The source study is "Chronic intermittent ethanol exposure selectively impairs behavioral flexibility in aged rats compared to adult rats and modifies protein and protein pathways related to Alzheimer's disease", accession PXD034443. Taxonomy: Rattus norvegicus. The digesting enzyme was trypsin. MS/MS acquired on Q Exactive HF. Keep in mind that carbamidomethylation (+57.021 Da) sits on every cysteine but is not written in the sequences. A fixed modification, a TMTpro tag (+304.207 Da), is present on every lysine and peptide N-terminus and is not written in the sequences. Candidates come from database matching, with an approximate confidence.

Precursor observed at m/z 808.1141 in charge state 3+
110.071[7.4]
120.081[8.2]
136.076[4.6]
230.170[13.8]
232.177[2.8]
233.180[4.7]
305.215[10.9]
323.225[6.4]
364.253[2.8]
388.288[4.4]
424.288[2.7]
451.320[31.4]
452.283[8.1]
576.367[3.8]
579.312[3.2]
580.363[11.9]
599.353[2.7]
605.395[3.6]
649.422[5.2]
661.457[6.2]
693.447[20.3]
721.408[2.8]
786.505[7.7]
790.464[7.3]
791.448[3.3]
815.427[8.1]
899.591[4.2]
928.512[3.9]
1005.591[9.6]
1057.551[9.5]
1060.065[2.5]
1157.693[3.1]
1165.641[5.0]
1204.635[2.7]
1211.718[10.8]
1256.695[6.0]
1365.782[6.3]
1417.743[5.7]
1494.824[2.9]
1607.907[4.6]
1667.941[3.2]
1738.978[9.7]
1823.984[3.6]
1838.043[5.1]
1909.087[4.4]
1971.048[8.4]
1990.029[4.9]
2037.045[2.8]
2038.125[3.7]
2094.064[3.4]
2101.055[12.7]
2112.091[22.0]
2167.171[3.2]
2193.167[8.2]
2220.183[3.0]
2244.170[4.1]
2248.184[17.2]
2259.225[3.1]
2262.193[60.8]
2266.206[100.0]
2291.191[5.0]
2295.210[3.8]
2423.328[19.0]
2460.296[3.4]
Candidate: FFSELEFGRPTNLEK - 0.99
Share of listed intensity explained: 28%
Bonds covered: 9 of 14
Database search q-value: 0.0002
Source protein: Sorbin and SH3 domain containing 1 (Sorbs1, A0A8I6ABE1)
Protein positions: 355-369
Species: Rattus norvegicus
Precursor neutral mass: 2421.320 Da
Assigned peaks: imm F = 120.081, intact tag = 305.215, a1 = 424.288, y1 = 451.320, b1 = 452.283, y2 = 580.363, b2 = 599.353, y3 = 693.447, y4-NH3 = 790.464, b4 = 815.427, b5 = 928.512, y6 = 1005.591, b6 = 1057.551, y9 = 1365.782, b9 = 1417.743, y10 = 1494.824, y11 = 1607.907, y13 = 1823.984, y14 = 1971.048